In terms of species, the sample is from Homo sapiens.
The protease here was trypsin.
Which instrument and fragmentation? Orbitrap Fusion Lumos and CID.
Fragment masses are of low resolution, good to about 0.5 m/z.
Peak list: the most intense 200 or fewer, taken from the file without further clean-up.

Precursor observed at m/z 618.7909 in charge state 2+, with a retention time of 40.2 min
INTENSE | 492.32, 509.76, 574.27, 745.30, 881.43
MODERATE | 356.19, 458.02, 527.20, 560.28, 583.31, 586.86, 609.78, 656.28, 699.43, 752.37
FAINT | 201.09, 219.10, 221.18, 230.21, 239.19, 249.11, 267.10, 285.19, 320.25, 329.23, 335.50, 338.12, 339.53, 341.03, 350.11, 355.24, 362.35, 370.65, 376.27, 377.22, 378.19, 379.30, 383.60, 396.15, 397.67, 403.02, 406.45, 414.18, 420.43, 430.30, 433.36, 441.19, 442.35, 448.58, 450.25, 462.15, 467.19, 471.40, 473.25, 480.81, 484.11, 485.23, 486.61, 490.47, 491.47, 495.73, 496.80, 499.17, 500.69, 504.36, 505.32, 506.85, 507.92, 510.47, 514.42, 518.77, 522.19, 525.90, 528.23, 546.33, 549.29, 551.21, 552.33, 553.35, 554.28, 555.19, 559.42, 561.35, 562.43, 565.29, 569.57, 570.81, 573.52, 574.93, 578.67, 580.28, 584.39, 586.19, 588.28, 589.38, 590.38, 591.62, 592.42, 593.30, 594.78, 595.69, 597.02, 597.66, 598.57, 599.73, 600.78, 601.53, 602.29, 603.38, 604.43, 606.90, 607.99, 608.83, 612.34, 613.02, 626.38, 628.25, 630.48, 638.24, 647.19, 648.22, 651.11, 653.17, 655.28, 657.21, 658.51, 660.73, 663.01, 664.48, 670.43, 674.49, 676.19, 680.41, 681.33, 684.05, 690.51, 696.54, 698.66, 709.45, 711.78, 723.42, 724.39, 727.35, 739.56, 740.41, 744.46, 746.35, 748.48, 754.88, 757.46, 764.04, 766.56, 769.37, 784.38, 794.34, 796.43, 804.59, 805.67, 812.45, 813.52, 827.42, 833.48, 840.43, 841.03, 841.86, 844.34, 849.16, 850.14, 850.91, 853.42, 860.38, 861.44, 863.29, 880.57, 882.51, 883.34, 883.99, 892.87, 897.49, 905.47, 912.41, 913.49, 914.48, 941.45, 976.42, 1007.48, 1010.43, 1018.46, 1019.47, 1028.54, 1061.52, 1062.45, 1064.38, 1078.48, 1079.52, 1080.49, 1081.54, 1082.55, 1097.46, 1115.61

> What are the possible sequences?
1. [TMT6plex]-FDPYEHEA [99%]

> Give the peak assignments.
y3 at 356.19; y4 at 485.23; b2 at 492.32; b6²⁺ at 509.76; b7²⁺ at 574.27; b3 at 589.38; b3 iso1 at 590.38; parent-H2O²⁺ at 609.78; y6-H2O at 727.35; y6 at 745.30; y6 iso1 at 746.35; b4 at 752.37; b5 at 881.43; b5 iso1 at 882.51; b6 at 1018.46; b6 iso1 at 1019.47